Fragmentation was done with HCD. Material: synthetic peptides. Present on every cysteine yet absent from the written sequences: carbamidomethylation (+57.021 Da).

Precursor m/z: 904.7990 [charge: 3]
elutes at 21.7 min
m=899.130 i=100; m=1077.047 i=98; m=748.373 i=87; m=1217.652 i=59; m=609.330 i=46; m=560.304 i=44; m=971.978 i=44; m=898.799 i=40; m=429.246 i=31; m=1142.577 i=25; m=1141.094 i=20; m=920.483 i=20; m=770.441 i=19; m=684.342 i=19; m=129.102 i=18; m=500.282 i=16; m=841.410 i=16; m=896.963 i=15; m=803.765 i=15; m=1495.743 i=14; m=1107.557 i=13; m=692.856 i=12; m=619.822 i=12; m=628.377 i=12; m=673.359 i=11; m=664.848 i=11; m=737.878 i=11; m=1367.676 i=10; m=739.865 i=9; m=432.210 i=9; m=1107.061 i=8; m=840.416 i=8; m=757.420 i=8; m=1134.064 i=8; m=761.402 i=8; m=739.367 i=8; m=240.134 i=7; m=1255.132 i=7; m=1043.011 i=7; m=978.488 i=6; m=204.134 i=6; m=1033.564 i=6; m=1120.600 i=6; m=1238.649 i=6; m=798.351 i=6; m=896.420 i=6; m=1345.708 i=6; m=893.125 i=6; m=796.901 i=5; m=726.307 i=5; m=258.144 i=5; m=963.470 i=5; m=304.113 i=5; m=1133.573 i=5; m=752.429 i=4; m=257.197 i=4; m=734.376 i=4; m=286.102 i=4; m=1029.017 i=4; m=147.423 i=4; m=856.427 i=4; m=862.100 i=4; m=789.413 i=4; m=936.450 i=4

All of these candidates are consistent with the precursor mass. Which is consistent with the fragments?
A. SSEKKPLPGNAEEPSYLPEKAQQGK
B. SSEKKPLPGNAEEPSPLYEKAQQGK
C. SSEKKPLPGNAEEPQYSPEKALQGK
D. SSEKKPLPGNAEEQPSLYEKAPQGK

Candidate D. Count of matched b and y ions: 16 for A, 16 for B, 18 for C and 34 for D.

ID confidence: 99%
Explained peaks: 899.130 is prec-17^3; 1077.047 is y20^2; 748.373 is b14^2; 1217.652 is y11; 609.330 is y11^2; 560.304 is b5; 971.978 is y18^2; 898.799 is prec-18^3; 429.246 is y4; 1142.577 is b21^2; 1141.094 is y21^2; 920.483 is y8; 770.441 is b7; 684.342 is b13^2; 129.102 is y1-18; 500.282 is y5; 896.963 is b17^2; 803.765 is y22^3; 1495.743 is b14; 1107.557 is b20^2+i; 619.822 is b12^2; 628.377 is y6; 673.359 is y12^2; 664.848 is y12-17^2; 737.878 is y13^2; 1367.676 is b13; 739.865 is b14-17^2; 432.210 is b4; 1107.061 is b20^2; 840.416 is b16^2; 757.420 is y7; 1134.064 is b21-17^2; 739.367 is b14-18^2; 240.134 is internal EK-18; 1255.132 is b23^2; 1043.011 is b19^2; 978.488 is b18^2; 204.134 is y2; 1033.564 is y9; 1120.600 is y10; 1238.649 is b12; 1345.708 is y12; 796.901 is b15^2; 258.144 is internal EK; 963.470 is y18-17^2; 304.113 is b3; 1133.573 is b21-18^2; 752.429 is b7-18; 257.197 is internal KK; 286.102 is b3-18